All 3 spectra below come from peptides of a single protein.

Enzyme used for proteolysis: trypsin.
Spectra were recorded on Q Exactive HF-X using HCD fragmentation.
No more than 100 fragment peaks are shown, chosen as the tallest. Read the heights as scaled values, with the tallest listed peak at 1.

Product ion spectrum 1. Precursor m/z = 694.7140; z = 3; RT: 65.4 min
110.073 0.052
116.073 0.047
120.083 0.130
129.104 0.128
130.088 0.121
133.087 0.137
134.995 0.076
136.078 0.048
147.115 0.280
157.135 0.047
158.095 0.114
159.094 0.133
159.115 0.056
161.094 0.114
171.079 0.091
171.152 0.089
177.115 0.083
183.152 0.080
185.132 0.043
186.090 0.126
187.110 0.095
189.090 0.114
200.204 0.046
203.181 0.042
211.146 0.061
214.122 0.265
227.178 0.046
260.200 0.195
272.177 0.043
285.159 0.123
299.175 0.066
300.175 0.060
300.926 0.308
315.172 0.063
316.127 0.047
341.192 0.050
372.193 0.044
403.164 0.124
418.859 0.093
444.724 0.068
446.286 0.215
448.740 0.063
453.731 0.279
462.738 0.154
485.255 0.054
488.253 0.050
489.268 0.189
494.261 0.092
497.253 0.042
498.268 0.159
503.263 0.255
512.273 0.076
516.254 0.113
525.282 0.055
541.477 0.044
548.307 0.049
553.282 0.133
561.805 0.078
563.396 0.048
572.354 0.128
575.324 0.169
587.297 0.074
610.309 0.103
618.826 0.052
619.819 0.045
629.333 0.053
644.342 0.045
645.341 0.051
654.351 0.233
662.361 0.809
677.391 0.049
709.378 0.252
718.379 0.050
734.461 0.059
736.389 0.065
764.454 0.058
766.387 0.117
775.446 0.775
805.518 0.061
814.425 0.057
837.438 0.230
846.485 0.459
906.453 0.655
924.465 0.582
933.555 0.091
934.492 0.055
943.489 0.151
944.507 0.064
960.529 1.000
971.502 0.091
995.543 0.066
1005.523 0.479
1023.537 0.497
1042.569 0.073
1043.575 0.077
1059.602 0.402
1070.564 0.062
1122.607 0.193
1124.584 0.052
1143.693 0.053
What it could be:
- TSGGLHGVGASVVNALSEWLK: confident
Assignments:
y8 960.529
y5 662.361
y6 775.446
b11-H2O 906.453
b11 924.465
b12 1023.537
b12-H2O 1005.523
y7 846.485
y9 1059.602
y1 147.115
b11-H2O^2+ 453.731
internal VN 214.122
b12-H2O^2+ 503.263
b8 709.378
b15^2+ 654.351
b10 837.438
y3 446.286
y2 260.200
b13 1122.607
y4 575.324
b11^2+ 462.738
b6 553.282
imm W 159.094
y1-H2O 129.104
internal NA 186.090
internal SEW 403.164
internal VNA 285.159
y1-NH3 130.088
b9 766.387
b2 189.090
a2 161.094
internal NA-CO 158.095
internal LSEW 516.254
b14-NH3^2+ 610.309
internal SV 187.110
b2-H2O 171.079
b13^2+ 561.805
y9-NH3 M+1 1043.575
b12^2+ 512.273
y9-NH3 1042.569
a12 995.543
internal NAL 299.175
internal SGGL 315.172
internal WL 300.175
internal SV-CO 159.115
a6 525.282
b14^2+ 618.826
imm H 110.073
b15-H2O^2+ 645.341
internal AL-CO 157.135
internal WL-CO 272.177
internal AL 185.132

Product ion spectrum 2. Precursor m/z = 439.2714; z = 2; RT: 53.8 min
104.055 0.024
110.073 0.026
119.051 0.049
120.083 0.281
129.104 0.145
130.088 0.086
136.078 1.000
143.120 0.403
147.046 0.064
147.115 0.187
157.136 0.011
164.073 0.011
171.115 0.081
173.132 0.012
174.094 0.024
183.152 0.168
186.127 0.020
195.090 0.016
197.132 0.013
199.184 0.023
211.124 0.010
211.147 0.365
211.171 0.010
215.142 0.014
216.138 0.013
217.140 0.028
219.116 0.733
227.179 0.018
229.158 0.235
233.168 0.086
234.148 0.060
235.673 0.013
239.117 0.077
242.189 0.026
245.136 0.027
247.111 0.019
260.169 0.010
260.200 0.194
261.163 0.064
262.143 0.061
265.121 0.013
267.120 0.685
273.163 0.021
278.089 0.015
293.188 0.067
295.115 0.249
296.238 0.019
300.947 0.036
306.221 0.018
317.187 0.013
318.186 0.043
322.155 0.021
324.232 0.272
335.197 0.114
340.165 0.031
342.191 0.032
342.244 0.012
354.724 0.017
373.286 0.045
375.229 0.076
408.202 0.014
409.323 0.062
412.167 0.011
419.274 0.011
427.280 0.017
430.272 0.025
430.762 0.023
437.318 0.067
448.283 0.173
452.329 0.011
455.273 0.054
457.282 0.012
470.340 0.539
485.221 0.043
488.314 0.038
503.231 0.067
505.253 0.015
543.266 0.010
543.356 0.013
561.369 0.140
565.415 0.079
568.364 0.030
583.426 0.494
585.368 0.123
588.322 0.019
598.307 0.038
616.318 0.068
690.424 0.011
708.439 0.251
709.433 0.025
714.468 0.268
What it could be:
- YMLPLIK: confident
Assignments:
imm Y 136.078
a2 267.120
y4 470.340
y5 583.426
internal LP 211.147
internal LPL 324.232
y6 714.468
b2 295.115
y2 260.200
y1 147.115
internal LP-CO 183.152
y1-H2O 129.104
y1-NH3 130.088
internal LPLI 437.318
internal MLPL 455.273
y3 373.286
internal MLP 342.191
internal ML-CO 217.140
internal ML 245.136
y2-H2O 242.189
imm M 104.055
internal LI-CO 199.184
internal LI 227.179
b4 505.253
b3 408.202
y4^2+ 235.673
y4-H2O 452.329

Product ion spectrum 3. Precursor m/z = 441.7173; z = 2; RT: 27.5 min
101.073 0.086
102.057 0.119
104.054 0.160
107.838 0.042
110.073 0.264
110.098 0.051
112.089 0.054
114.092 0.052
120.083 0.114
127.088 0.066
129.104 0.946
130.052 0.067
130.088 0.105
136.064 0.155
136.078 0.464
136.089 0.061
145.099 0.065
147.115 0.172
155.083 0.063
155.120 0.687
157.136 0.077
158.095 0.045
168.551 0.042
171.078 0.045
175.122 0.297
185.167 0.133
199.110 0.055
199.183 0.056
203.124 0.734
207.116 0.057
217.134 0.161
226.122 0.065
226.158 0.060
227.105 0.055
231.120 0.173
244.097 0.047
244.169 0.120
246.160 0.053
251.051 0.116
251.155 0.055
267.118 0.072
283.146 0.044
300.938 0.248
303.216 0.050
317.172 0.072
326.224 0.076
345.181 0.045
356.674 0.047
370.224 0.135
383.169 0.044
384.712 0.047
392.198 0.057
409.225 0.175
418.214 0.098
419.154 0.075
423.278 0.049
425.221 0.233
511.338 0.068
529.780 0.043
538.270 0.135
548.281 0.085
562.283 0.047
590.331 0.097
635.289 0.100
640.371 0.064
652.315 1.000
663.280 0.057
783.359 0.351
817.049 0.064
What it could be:
- VMNEYAR: confident
Assignments:
y5 652.315
a2 203.124
imm Y 136.078
y6 783.359
y1 175.122
y3 409.225
b2 231.120
imm M 104.054
y4 538.270
imm E 102.057
y5-NH3 635.289
a3 317.172
y3-NH3 392.198
imm R-NH3 112.089
y2 246.160
y1-NH3 158.095

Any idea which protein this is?
DNA topoisomerase 4 subunit B (parE, A0A1D2L0P2, Brochothrix thermosphacta).

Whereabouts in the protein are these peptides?
TSGGLHGVGASVVNALSEWLK (112-132), VMNEYAR (293-299), YMLPLIK (521-527).

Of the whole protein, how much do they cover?
Coverage by residue: 35 of 659 (5%).